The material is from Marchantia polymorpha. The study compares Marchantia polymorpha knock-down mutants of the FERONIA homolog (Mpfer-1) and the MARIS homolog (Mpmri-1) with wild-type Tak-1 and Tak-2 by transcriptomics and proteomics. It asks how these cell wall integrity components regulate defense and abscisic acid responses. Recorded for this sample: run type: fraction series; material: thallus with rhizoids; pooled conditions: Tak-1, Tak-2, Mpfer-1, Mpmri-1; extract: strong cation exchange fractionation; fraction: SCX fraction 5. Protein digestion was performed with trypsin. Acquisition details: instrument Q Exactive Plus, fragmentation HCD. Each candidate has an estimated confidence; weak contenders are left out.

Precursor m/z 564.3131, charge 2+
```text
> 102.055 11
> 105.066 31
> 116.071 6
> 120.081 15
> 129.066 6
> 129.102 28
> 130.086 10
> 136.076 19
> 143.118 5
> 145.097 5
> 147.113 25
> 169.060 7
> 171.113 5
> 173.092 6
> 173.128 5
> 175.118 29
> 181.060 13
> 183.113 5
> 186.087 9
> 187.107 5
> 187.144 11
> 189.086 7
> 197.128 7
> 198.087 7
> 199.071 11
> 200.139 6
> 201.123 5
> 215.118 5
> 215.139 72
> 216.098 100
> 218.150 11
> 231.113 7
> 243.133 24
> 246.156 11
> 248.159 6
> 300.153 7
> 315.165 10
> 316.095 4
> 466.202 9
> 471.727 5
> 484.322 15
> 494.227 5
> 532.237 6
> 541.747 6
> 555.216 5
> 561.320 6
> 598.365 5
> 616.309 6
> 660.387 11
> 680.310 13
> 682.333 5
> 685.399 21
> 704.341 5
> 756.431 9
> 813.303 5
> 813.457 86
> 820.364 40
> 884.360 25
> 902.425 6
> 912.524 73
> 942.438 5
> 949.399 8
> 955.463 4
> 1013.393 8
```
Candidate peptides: {"SQVGASNPVIR": "99%"}
Modifications: none
Chemical formula: C47H82N16O16
Theoretical neutral mass: 1126.6095 Da
Error: +1.9 ppm
Explained intensity: 39%
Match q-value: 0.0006
Order not fixed by the main ion series: S1-Q2, P8-I10
Annotated peaks:
175.12: y(1)
484.32: y(4)
598.37: y(5)
685.40: y(6)
756.43: y(7)
813.46: y(8)
912.52: y(9)
216.10: b(2)
315.17: b(3)
198.09: b(2)-H2O
199.07: b(2)-NH3
Probably co-isolated: LEGM(+15.99)WM(+15.99)EAK [z=2] - y(1) 147.11, y(2) 218.15, b(2) 243.13, b(3) 300.15, y(4) 494.23, y(5) 680.31, y(7) 884.36